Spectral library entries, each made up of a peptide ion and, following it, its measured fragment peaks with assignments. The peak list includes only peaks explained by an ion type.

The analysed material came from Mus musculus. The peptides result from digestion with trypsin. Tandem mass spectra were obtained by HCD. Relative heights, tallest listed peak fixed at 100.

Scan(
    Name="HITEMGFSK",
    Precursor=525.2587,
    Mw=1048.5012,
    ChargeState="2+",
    ions=[(120.080, 16, "imm F"), (129.102, 45, "y(1)-H2O"), (147.113, 17, "y(1)"), (223.156, 100, "a(2)"), (234.146, 23, "y(2)"), (251.150, 43, "b(2)"), (438.233, 18, "y(4)"), (569.275, 31, "y(5)"), (669.309, 25, "b(6)"), (799.370, 74, "y(7)"), (912.457, 31, "y(8)")]
)
Certainty: 0.99

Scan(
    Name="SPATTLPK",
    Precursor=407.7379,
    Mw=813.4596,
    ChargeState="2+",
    ions=[(129.102, 42, "y(1)-H2O"), (130.087, 17, "y(1)-NH3"), (147.112, 25, "y(1)"), (157.097, 40, "a(2)"), (185.091, 20, "b(2)"), (226.155, 22, "y(2)-H2O"), (244.166, 100, "y(2)"), (256.129, 28, "b(3)"), (357.246, 14, "y(3)"), (364.224, 18, "y(7)^2"), (559.344, 26, "y(5)"), (630.387, 42, "y(6)")]
)
Certainty: 0.99

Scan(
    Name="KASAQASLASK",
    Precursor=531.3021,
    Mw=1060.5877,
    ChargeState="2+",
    ions=[(129.103, 100, "y(1)-H2O"), (130.086, 12, "y(1)-NH3"), (147.113, 22, "y(1)"), (159.076, 6, "internal-AS"), (182.129, 4, "b(2)-H2O"), (183.113, 8, "b(2)-NH3"), (200.139, 13, "b(2)"), (216.134, 11, "y(2)-H2O"), (234.145, 34, "y(2)"), (287.136, 8, "internal-SAQ"), (287.171, 7, "b(3)"), (305.182, 20, "y(3)"), (418.267, 10, "y(4)"), (505.299, 17, "y(5)"), (522.292, 13, "p-H2O^2"), (522.790, 31, "p-NH3^2"), (540.280, 12, "b(6)-NH3"), (557.307, 8, "b(6)"), (576.336, 24, "y(6)"), (626.324, 10, "b(7)-H2O"), (644.339, 12, "b(7)"), (687.372, 10, "y(7)-NH3"), (704.393, 19, "y(7)"), (739.410, 7, "b(8)-H2O"), (757.423, 18, "b(8)"), (775.434, 25, "y(8)"), (811.435, 6, "b(9)-NH3"), (828.460, 27, "b(9)"), (844.454, 7, "y(9)-H2O"), (862.464, 79, "y(9)"), (915.489, 19, "b(10)"), (933.502, 88, "y(10)")]
)
Certainty: 0.99

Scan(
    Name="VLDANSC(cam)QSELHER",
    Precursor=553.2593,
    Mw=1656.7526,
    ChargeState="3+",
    ions=[(159.076, 15, "internal-DA-CO"), (175.119, 26, "y(1)"), (185.165, 100, "a(2)"), (187.070, 18, "internal-DA"), (202.081, 23, "internal-NS"), (213.159, 24, "b(2)"), (301.117, 14, "internal-DAN"), (304.163, 30, "y(2)"), (328.190, 24, "b(3)"), (441.222, 71, "y(3)"), (573.250, 32, "y(9)^2"), (683.347, 27, "y(5)"), (714.297, 16, "y(12)-H2O^2"), (723.311, 18, "y(12)^2"), (723.811, 24, "y(12)^2 isotope"), (770.382, 87, "y(6)"), (881.428, 20, "y(7)-NH3"), (898.440, 73, "y(7)"), (1058.474, 43, "y(8)"), (1145.508, 42, "y(9)")]
)
Certainty: 0.99